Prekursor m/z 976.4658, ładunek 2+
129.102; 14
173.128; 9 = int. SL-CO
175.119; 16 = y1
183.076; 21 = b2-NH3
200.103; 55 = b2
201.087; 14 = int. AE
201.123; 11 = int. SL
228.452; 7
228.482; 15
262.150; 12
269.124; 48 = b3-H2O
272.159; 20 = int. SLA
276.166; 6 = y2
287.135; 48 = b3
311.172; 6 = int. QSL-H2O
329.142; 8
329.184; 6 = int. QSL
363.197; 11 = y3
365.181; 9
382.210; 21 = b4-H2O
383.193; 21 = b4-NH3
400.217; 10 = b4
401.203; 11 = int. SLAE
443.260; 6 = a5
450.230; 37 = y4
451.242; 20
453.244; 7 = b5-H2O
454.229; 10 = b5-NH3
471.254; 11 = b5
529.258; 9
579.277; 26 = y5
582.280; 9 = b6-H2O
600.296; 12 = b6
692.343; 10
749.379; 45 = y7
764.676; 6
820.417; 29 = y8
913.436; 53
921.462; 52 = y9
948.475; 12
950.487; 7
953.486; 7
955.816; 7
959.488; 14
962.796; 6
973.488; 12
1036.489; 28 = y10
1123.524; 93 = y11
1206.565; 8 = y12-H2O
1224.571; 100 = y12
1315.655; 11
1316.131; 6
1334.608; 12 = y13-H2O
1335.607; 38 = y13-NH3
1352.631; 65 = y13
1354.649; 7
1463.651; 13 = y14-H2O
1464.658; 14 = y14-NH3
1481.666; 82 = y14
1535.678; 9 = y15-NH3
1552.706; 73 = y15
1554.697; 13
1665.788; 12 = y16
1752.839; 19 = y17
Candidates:
  AQSLAEQTSDTAGLESSTR (confidence 0.99)
Theoretical neutral mass: 1950.9130 Da | Precursor error: +2.1 ppm | Bonds covered: 16 of 18 | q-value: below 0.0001 | Protein: Transcriptional repressor NF-X1 (NFX1, Q12986) | Protein positions: 121-139 | Taxon: Homo sapiens | Order not fixed by the main ion series: A1-Q2, G13-L14

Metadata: The sample was taken from Homo sapiens. Experimental condition: strain: HEK-293T; material: nuclear extract; extract: mNeonGreen-Trap immunoprecipitation. The proteins underwent trypsin digestion. Instrument and fragmentation method: Orbitrap Exploris 480, HCD.